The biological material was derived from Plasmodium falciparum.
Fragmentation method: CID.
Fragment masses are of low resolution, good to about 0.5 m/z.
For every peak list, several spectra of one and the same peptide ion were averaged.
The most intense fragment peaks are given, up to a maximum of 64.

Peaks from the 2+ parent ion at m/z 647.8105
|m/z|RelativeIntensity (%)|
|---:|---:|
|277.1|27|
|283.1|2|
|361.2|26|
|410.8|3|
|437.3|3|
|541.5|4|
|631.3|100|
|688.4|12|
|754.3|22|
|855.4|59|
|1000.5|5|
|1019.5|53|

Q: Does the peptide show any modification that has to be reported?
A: Yes, it carries oxidation on M5.

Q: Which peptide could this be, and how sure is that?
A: {"YLYTM(ox)VFADR": "99%"}

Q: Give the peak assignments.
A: 361.2 y3, 754.3 y6, 855.4 y7, 277.1 b2, 541.5 b4, 688.4 b5, 1000.5 y8-H2O

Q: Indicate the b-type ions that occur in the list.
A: b2, b4 and b5.

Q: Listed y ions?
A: y3, y6 and y7.

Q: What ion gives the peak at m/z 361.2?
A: The ion observed at m/z 361.2 is y3. It represents the last 3 residues (ADR), charge 1+.